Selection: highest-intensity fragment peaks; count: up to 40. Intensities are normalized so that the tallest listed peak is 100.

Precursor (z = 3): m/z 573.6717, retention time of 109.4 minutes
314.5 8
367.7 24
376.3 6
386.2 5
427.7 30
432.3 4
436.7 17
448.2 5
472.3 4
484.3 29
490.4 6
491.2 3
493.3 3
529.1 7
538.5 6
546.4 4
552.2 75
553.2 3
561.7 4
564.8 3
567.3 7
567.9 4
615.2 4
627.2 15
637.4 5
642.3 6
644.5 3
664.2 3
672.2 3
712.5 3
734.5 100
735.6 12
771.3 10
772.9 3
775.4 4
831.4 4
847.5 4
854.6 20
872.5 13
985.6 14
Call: (+229.16)-SDPIETIPVILHR - 99%
Elemental formula: C75[13C]4H132N19[15N]O22
Calculated mass: 1717.9930 Da
Mass error: +0.2 ppm
Bonds covered: 8 of 12
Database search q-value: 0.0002
Protein: Transcriptional repressor protein-related (PAPYR_7860, A0ABQ8UC19)
Annotated peaks: 538.5 y4, 637.4 y5, 734.5 y6, 367.7 y6^2+, 847.5 y7, 644.5 y11^2+, 432.3 b2, 642.3 b4, 771.3 b5, 872.5 b6, 436.7 b6^2+, 985.6 b7, 493.3 b7^2+, 772.9 b12^2+, 854.6 b6-H2O, 427.7 b6-H2O^2+, 484.3 b7-H2O^2+, 735.6 y6 iso1

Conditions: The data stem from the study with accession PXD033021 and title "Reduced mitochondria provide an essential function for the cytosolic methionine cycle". The sample was taken from Paratrimastix pyriformis. Sample conditions: material: cells; tmt channels: differential centrifugation subcellular fractions (LOPIT). enzyme=trypsin. Acquisition details: instrument Orbitrap Fusion, fragmentation CID. Fragments were measured at unit resolution, so match them within 0.5 m/z.